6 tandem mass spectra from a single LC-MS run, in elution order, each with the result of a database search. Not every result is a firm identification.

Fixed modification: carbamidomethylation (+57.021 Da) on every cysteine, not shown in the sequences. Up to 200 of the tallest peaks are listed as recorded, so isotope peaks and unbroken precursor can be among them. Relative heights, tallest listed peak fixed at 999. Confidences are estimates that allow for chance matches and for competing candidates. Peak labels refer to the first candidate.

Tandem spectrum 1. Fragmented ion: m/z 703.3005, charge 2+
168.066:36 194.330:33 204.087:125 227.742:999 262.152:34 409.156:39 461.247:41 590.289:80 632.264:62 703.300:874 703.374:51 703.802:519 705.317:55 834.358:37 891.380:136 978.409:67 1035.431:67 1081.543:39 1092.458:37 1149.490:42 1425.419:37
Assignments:
- y2, 262.152
- y4, 461.247
- y5, 590.289
- y14(2+), 632.264
- precursor(2+), 703.300
- precursor(2+) iso1, 703.802
- y6, 705.317
- y7, 834.358
- y8, 891.380
- y9, 978.409
- y10, 1035.431
- y11, 1092.458
Leading candidate: AAGGGGGSGEDEAQSR
Confidence: high
Lower-ranked matches: none
Modifications: none
Theoretical neutral mass: 1404.5866 Da
Intensity explained: 59%
Measured neutral mass: 1404.586 Da

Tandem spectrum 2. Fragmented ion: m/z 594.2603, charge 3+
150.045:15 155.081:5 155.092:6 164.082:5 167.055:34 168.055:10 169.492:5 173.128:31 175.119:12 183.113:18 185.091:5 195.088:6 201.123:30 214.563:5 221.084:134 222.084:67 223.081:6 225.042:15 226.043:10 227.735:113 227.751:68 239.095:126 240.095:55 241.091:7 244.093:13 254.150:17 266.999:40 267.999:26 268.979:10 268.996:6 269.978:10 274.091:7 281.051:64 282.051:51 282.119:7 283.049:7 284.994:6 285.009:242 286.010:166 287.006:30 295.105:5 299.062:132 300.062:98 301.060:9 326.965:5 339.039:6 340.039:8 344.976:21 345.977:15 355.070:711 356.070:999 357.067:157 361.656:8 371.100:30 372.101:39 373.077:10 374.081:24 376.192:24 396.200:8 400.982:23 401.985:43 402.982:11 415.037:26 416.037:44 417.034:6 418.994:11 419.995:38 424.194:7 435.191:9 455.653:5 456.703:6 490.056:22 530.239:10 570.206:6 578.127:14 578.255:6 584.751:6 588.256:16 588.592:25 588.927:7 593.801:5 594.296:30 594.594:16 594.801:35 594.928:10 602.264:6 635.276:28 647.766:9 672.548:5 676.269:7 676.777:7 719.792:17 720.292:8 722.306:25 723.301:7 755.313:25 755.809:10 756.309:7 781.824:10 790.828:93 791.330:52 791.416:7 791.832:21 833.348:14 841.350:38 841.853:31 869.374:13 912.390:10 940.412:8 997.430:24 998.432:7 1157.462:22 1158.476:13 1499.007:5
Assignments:
- a2, 173.128
- y1, 175.119
- b2-18, 183.113
- b2, 201.123
- b3-18, 254.150
- y7(2+), 361.656
- y3, 376.192
- y8(2+), 435.191
- b10(2+), 456.703
- b11(2+), 530.239
- y5, 578.255
- precursor-18(3+), 588.256
- precursor-18(3+) iso1, 588.592
- precursor-18(3+) iso2, 588.927
- b13(2+), 602.264
- y6, 635.276
- y12(2+), 647.766
- y13(2+), 676.269
- y14(2+), 719.792
- y14(2+) iso1, 720.292
- y7, 722.306
- y15(2+), 755.313
- y15(2+) iso1, 755.809
- y15(2+) iso2, 756.309
- y16-18(2+), 781.824
- y16(2+), 790.828
- y16(2+) iso1, 791.330
- y16(2+) iso2, 791.832
- y8, 869.374
- b10, 912.390
- y9, 940.412
- y10, 997.430
- y10 iso1, 998.432
- y11, 1157.462
Leading candidate: VTAASGHCGAFSGSDSNR
Confidence: fairly high
Lower-ranked matches: none
Modifications: only the fixed ones
Theoretical neutral mass: 1779.7595 Da
Intensity explained: 13%
Measured neutral mass: 1779.759 Da

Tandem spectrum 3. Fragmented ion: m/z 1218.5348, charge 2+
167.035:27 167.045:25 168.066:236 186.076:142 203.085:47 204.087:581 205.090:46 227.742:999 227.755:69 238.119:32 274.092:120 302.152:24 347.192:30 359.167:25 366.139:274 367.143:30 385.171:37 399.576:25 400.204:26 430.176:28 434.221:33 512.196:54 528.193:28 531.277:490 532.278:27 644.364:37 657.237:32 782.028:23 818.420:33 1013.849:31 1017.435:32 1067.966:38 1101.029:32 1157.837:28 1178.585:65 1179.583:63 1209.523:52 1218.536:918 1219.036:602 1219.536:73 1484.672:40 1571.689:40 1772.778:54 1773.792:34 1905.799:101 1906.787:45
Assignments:
- b2, 203.085
- b3, 302.152
- y3, 347.192
- internal PSAE, 385.171
- y4, 434.221
- y5, 531.277
- y5 iso1, 532.278
- y6, 644.364
- y8, 818.420
- y23(2+), 1017.435
- y24(2+), 1067.966
- precursor-18(2+), 1209.523
- precursor(2+), 1218.536
- precursor(2+) iso1, 1219.036
- precursor(2+) iso2, 1219.536
- y16, 1484.672
- y17, 1571.689
- y20, 1772.778
- y20 iso1, 1773.792
- b22, 1905.799
- b22 iso1, 1906.787
Leading candidate: MAVTSSSGGSSGSSSSSSSSSIPSAEK
Confidence: fairly high
Lower-ranked matches: none
Modifications: none
Theoretical neutral mass: 2435.0606 Da
Intensity explained: 48%
Measured neutral mass: 2435.055 Da

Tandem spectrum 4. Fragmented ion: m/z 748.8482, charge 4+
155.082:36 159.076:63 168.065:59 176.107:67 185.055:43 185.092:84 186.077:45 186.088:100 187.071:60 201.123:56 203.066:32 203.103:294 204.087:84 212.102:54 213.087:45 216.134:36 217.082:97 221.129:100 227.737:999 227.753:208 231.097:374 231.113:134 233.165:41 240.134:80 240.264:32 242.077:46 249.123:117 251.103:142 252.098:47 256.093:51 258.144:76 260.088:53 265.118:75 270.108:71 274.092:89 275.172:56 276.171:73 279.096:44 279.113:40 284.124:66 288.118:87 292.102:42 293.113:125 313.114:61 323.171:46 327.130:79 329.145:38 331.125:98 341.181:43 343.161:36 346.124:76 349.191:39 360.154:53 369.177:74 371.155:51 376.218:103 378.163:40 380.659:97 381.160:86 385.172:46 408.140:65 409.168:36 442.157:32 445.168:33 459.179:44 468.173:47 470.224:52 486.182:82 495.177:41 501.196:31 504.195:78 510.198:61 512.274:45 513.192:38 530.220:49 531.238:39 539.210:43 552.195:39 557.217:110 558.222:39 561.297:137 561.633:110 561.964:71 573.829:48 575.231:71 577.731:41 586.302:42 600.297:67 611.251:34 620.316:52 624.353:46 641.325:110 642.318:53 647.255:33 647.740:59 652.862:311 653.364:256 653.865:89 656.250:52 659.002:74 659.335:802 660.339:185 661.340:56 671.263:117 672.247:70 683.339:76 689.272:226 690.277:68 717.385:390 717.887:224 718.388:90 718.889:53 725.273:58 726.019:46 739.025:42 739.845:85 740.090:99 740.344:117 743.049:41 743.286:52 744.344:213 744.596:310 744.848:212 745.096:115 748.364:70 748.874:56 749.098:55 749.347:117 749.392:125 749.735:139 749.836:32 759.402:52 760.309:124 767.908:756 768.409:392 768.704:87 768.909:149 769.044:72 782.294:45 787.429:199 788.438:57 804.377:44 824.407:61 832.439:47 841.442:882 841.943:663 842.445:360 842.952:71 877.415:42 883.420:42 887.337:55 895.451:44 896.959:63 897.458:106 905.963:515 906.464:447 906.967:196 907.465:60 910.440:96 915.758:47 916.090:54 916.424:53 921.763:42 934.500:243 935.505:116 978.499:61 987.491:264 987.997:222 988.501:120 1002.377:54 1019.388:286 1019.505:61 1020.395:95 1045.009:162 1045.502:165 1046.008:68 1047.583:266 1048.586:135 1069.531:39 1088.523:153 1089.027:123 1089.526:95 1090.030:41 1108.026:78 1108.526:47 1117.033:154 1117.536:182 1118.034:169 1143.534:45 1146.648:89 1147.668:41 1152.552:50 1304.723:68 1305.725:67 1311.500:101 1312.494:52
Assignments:
- internal PG, 155.082
- internal GT, 159.076
- internal SD-18, 185.055
- internal AN, 186.088
- internal EG, 187.071
- internal TV, 201.123
- internal SD, 203.066
- a2, 203.103
- b2-18, 213.087
- internal FT-28, 221.129
- b2, 231.097
- internal FT-18, 231.113
- internal GSD-18, 242.077
- internal FT, 249.123
- internal DY-28, 251.103
- y2-17, 258.144
- internal GSD, 260.088
- internal YE-28, 265.118
- internal TEG-18, 270.108
- y2, 275.172
- internal FK, 276.171
- internal DY, 279.096
- internal PGE, 284.124
- internal TEG, 288.118
- internal YE, 293.113
- internal AGSD, 331.125
- b3, 346.124
- internal EFT-18, 360.154
- y3, 376.218
- internal EFT, 378.163
- internal PGET, 385.172
- internal DYE, 408.140
- b5-18, 486.182
- b5, 504.195
- y14(3+), 512.274
- b6-18, 557.217
- b6-18 iso1, 558.222
- y15(3+), 561.297
- y15(3+) iso1, 561.633
- y15(3+) iso2, 561.964
- y10(2+), 573.829
- b6, 575.231
- y11(2+), 624.353
- y6-18, 641.325
- y12(2+), 652.862
- y12(2+) iso1, 653.364
- y12(2+) iso2, 653.865
- y6, 659.335
- y6 iso1, 660.339
- y6 iso2, 661.340
- b7-18, 671.263
- b7-17, 672.247
- b7, 689.272
- b7 iso1, 690.277
- y13(2+), 717.385
- y13(2+) iso1, 717.887
- y13(2+) iso2, 718.388
- y13(2+) iso3, 718.889
- y19(3+), 726.019
- b8-17, 743.286
- precursor-18(4+), 744.344
- precursor-17(4+), 744.596
- precursor-17(4+) iso1, 744.848
- precursor-17(4+) iso2, 745.096
- y14-17(2+), 759.402
- b8, 760.309
- y14(2+), 767.908
- y14(2+) iso1, 768.409
- y21(3+), 768.704
- y14(2+) iso2, 768.909
- y21(3+) iso1, 769.044
- y7, 787.429
- y7 iso1, 788.438
- y15-18(2+), 832.439
- y15(2+), 841.442
- y15(2+) iso1, 841.943
- y15(2+) iso2, 842.445
- y15(2+) iso3, 842.952
- b10-17, 887.337
- y16-18(2+), 896.959
- y16-17(2+), 897.458
- y16(2+), 905.963
- y16(2+) iso1, 906.464
- y16(2+) iso2, 906.967
- y16(2+) iso3, 907.465
- y8, 934.500
- y8 iso1, 935.505
- y17-18(2+), 978.499
- y17(2+), 987.491
- y17(2+) iso1, 987.997
- y17(2+) iso2, 988.501
- b11, 1019.388
- b11 iso1, 1020.395
- y18(2+), 1045.009
- y18(2+) iso1, 1045.502
- y18(2+) iso2, 1046.008
- y9, 1047.583
- y9 iso1, 1048.586
- y19(2+), 1088.523
- y19(2+) iso1, 1089.027
- y19(2+) iso2, 1089.526
- y19(2+) iso3, 1090.030
- y20-18(2+), 1108.026
- y20-18(2+) iso1, 1108.526
- y20(2+), 1117.033
- y20(2+) iso1, 1117.536
- y20(2+) iso2, 1118.034
- y10, 1146.648
- y21(2+), 1152.552
- y12, 1304.723
- y12 iso1, 1305.725
- b13, 1311.500
- b13 iso1, 1312.494
Leading candidate: TEDGTANAGSDYEFTEGTVIFKPGETQK
Confidence: high
Lower-ranked matches: none
Modifications: none
Theoretical neutral mass: 2991.3622 Da
Intensity explained: 74%
Measured neutral mass: 2991.364 Da

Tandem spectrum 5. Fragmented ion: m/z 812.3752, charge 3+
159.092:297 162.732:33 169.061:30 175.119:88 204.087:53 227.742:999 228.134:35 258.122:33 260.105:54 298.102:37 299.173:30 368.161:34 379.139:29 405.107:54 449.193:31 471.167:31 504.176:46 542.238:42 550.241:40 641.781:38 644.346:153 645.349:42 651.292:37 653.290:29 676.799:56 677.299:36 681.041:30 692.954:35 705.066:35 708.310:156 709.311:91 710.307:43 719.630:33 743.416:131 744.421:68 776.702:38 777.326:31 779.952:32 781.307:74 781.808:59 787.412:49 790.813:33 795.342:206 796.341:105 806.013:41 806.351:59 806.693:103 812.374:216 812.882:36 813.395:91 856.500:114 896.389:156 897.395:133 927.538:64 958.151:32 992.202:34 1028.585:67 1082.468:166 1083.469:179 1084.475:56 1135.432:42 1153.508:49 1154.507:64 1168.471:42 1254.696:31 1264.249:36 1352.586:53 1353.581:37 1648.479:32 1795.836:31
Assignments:
- b2-18, 169.061
- y1, 175.119
- b3-18, 298.102
- y5, 644.346
- y5 iso1, 645.349
- y6, 743.416
- y6 iso1, 744.421
- precursor-17(3+), 806.693
- precursor(3+), 812.374
- y7, 856.500
- y8, 927.538
- y9, 1028.585
Leading candidate: EGESSGSQEDQLCTALVNQLNR
Confidence: fairly high
Lower-ranked matches: none
Modifications: only the fixed ones
Theoretical neutral mass: 2434.1030 Da
Intensity explained: 20%
Measured neutral mass: 2434.104 Da

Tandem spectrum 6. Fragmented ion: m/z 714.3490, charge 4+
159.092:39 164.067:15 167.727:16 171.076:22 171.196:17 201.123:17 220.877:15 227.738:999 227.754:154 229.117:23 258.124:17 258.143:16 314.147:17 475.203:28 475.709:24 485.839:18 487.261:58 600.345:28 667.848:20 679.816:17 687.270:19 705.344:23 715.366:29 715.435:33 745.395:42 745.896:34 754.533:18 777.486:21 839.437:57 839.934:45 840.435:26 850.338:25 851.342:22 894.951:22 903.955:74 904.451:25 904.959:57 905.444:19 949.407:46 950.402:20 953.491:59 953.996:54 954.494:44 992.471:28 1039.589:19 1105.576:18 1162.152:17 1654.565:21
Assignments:
- imm(W), 159.092
- b7, 687.270
- y14(2+), 745.395
- y14(2+) iso1, 745.896
- y16(2+), 839.437
- y16(2+) iso1, 839.934
- y16(2+) iso2, 840.435
- b8, 850.338
- b8 iso1, 851.342
- y17-18(2+), 894.951
- y17(2+), 903.955
- y17(2+) iso1, 904.451
- b9, 949.407
- b9 iso1, 950.402
- y18(2+), 953.491
- y18(2+) iso1, 953.996
- y18(2+) iso2, 954.494
Leading candidate: WGDAGAEYVVESTGVFTTMEKAGAHLK
Confidence: low
Lower-ranked matches: none
Measured neutral mass: 2853.367 Da

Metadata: The proteins underwent trypsin digestion. For these spectra the fragmentation method was HCD.